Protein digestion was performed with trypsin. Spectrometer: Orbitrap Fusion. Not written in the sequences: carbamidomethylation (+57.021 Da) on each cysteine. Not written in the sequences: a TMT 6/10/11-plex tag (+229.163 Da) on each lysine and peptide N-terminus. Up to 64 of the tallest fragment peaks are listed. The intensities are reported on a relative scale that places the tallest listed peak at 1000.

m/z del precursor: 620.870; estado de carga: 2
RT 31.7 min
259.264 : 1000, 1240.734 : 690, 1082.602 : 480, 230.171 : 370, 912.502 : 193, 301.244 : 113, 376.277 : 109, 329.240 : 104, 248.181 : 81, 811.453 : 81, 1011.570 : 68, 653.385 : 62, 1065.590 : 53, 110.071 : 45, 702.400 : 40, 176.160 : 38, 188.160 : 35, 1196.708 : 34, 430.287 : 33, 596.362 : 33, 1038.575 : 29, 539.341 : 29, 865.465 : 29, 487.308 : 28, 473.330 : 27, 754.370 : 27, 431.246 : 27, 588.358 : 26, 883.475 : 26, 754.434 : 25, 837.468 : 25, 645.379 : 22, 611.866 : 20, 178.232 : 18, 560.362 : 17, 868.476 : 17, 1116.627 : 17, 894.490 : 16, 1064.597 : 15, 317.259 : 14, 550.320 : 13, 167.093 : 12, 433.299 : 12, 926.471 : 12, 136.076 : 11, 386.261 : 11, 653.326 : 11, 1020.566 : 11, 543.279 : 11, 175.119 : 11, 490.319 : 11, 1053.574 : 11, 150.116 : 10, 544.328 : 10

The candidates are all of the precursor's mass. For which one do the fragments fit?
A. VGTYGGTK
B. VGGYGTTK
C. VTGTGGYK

The answer is C, VTGTGGYK.

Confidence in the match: 0.99
Peak labels: 136.076 = imm Y | 230.171 = whole tag | 301.244 = a1 | 329.240 = b1 | 376.277 = y1 | 430.287 = b2 | 487.308 = b3 | 539.341 = y2 | 560.362 = a4 | 588.358 = b4 | 596.362 = y3 | 611.866 = precursor-18^2 | 645.379 = b5 | 653.385 = y4 | 702.400 = b6 | 754.434 = y5 | 811.453 = y6 | 837.468 = a7 | 865.465 = b7 | 894.490 = y7-18 | 912.502 = y7 | 1240.734 = precursor